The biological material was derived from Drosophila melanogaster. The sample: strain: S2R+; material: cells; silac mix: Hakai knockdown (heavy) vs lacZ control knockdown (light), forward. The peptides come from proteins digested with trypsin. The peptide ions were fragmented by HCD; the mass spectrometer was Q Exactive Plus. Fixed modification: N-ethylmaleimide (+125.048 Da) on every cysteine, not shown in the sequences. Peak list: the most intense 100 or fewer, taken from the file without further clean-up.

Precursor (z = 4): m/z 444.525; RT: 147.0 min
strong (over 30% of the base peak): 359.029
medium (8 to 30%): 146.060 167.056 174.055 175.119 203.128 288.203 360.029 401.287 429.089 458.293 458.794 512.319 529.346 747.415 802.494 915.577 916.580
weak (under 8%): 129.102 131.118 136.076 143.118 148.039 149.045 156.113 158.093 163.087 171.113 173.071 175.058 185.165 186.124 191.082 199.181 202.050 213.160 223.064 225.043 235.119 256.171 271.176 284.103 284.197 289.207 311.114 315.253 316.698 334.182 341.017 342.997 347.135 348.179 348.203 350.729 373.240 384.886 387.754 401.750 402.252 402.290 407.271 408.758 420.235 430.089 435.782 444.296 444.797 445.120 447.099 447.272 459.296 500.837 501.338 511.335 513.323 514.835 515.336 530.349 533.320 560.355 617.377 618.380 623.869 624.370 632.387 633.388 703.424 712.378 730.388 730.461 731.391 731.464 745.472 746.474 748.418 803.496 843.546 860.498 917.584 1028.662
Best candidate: GKPHLVLGLLW[+31.9898]QIIR - 90%
Modifications: dioxidation on W11
Chemical formula: C84H139N23O19
Monoisotopic mass: 1774.0618 Da
Matched intensity: 46%
Bond coverage: 12 of 14
Precursor neutral mass: 1774.071 Da
Peak labels: 158.093 [y1-17], 175.119 [y1], 186.124 [b2], 271.176 [y2-17], 284.197 [internal LGL], 288.203 [y2], 289.207 [y2 13C], 316.698 [b6^2+], 348.203 [internal PHL], 373.240 [b7^2+], 401.287 [y3], 401.750 [b8^2+], 402.252 [b8^2+ 13C], 402.290 [y3 13C], 420.235 [b4], 447.272 [internal PHLV], 458.293 [b9^2+], 458.794 [b9^2+ 13C], 459.296 [b9^2+ 13C2], 511.335 [y4-18], 512.319 [y4-17], 513.323 [y4-17 13C], 514.835 [b10^2+], 515.336 [b10^2+ 13C], 529.346 [y4], 530.349 [y4 13C], 533.320 [b5], 560.355 [internal PHLVL], 617.377 [internal PHLVLG], 618.380 [internal PHLVLG 13C], 623.869 [b11^2+], 624.370 [b11^2+ 13C], 632.387 [b6], 633.388 [b6 13C], 730.388 [y5-17], 731.391 [y5-17 13C], 745.472 [b7], 746.474 [b7 13C], 747.415 [y5], 748.418 [y5 13C], 802.494 [b8], 803.496 [b8 13C], 860.498 [y6], 915.577 [b9], 916.580 [b9 13C], 917.584 [b9 13C2], 1028.662 [b10]